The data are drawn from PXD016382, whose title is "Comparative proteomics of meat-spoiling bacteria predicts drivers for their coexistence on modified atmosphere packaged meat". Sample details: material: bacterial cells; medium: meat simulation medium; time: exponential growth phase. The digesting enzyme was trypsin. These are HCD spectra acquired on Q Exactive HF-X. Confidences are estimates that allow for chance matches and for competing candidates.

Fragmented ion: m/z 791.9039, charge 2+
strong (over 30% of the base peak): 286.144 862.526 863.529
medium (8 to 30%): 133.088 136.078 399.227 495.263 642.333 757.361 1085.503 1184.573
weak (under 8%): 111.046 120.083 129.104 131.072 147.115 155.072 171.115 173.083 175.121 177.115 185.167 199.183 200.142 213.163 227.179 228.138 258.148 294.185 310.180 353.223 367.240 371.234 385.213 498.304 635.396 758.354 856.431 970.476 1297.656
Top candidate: GDLLVDNVDFGQYK 99%
Modifications: none | Chemical formula: C71H107N17O24 | Monoisotopic mass: 1581.7675 Da | Precursor error: +16.3 ppm | Explained intensity: 38% | Bond coverage: 10 of 13 | Observed mass: 1581.793 Da
Peak assignments: b3 = 286.144, y9 = 1085.503, y10 = 1184.573, y6 = 757.361, b4 = 399.227, y5 = 642.333, Y immonium = 136.078, y4 = 495.263, y8 = 970.476, a4 = 371.234, y1 = 147.115, y2 = 310.180, y1-H2O = 129.104, a3 = 258.148, y7 = 856.431, y11 = 1297.656, b5 = 498.304, F immonium = 120.083